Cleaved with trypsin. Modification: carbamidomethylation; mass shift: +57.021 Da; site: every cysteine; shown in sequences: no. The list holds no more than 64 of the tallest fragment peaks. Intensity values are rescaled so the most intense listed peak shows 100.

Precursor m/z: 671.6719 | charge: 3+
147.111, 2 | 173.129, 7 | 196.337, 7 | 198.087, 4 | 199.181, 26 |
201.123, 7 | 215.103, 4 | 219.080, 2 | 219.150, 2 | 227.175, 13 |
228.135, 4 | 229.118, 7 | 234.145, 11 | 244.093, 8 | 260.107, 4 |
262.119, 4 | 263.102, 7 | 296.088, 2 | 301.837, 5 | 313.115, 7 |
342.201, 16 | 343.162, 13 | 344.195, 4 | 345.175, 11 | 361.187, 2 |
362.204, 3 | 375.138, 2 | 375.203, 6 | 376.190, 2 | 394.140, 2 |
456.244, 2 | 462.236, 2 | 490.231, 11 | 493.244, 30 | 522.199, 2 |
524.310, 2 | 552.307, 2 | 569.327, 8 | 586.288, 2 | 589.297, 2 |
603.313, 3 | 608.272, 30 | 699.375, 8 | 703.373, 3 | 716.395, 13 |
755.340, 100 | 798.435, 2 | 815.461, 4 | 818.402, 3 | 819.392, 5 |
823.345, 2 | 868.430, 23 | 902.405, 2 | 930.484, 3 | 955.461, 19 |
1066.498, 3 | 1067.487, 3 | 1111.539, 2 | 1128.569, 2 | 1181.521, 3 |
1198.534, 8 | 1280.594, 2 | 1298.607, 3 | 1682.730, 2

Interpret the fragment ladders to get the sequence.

With m/z 671.6719 and charge 3+, the precursor has a neutral mass of 2011.994 Da.

y ladder from the C-terminus, baseline water + proton = 19.018:
y1 147.111: +128.093 = K
y2 234.145: +87.034 = S
y3 362.204: +128.059 = Q
y4 493.244: +131.040 = M
y5 608.272: +115.028 = D
y6 755.340: +147.068 = F
y7 868.430: +113.090 = L/I
y8 955.461: +87.031 = S
y10 1198.534: +243.073 = a gap consistent with D + Q, or E + N
MH+ exceeds the last y ion by 814.47, corresponding to residues not identified by this step

We read the b series from the N-terminus, starting from a proton (1.007):
b2 227.175: +226.168 = perhaps L/I + L/I
b3 342.201: +115.026 = D
b5 569.327: +227.126 = a gap consistent with A + R, or L/I + N, or Q + V
b6 716.395: +147.068 = F
b7 815.461: +99.066 = V
b8 930.484: +115.023 = D

The complement of y 955.461 lies 128.06 from b 930.484: Q

Combined: [gap 226.168]D[gap 227.126]FVDQSLFDMQSK. These steps give only the mass of each gap. Read L as L or I.

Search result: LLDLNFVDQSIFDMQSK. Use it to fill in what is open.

- LL: calculated 226.168, observed 226.168
- LN: calculated 227.127, observed 227.126
The peptide's calculated mass is 2011.992 Da.

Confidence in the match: very high, 99%
Peak annotations:
755.34 y6
493.24 y4
608.27 y5
199.18 a2
868.43 y7
955.46 y8
342.20 b3
716.40 b6
343.16 internal DLN
227.18 b2
234.15 y2
345.18 y3-NH3
490.23 internal DLNF
1198.53 y10
699.38 b6-NH3
569.33 b5
244.09 internal DQ
263.10 internal FD
229.12 internal LD
201.12 internal SI
173.13 internal SI-CO
375.20 internal LNF
262.12 internal NF
344.20 y3-H2O
815.46 b7
215.10 internal VD
260.11 internal MQ
228.14 internal LN
930.48 b8
362.20 y3
1066.50 y9-NH3
1181.52 y10-NH3
361.19 internal NFV
456.24 internal LDLN
147.11 y1
522.20 internal FDMQ
552.31 b5-NH3
798.44 b7-NH3
394.14 internal FDM
1280.59 y11-NH3
1128.57 b10-NH3